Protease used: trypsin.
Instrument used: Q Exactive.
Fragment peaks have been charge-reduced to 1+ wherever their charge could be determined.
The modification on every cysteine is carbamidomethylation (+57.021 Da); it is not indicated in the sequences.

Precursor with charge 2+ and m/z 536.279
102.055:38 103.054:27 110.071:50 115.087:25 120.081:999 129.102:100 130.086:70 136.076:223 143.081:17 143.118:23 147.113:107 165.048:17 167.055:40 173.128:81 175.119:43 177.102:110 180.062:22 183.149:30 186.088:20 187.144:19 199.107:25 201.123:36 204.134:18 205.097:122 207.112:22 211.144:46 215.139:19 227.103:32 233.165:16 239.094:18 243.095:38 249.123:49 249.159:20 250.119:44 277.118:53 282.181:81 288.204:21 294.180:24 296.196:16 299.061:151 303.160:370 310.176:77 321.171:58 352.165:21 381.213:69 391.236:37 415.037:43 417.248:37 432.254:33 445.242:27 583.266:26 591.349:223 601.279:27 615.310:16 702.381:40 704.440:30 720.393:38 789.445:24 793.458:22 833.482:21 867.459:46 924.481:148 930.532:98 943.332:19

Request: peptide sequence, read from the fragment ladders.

The precursor, m/z 536.279 with charge state 2+, has neutral mass 1070.543 Da.

y ions read from the C-terminal end; the starting point is water plus a proton (19.018):
y1 147.113: +128.095 = K
y2 310.176: +163.063 = Y
y3 381.213: +71.037 = A
y5 591.349: +210.136 = a mass that would fit L/I + P
y6 720.393: +129.044 = E
y7 867.459: +147.066 = F
y8 924.481: +57.022 = G
Last y -> MH+ (whole peptide): 147.07 = F

Reading the b ions from the N-terminus, with a proton (1.007) as the start:
b2 205.097: +204.090 = a mass that would fit F + G
b3 352.165: +147.068 = F

So far the sequence reads FGFE[gap 210.136]AYK, with masses in place of the unread parts.

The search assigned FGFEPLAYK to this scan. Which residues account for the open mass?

210.136 Da is PL, whose residues add up to 210.137.
Peptide mass: 1070.544 Da (calculated).

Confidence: 99%
Matched peaks:
102.06 immonium E
120.08 immonium F
129.10 y1-H2O
130.09 y1-NH3
136.08 immonium Y
147.11 y1
177.10 a2
183.15 int PL-CO
199.11 int EP-CO
205.10 b2
211.14 int PL
227.10 int EP
249.12 int FE-CO
277.12 int FE
282.18 int PLA
310.18 y2
352.17 b3
381.21 y3
445.24 int PLAY
591.35 y5
702.38 y6-H2O
720.39 y6
867.46 y7
924.48 y8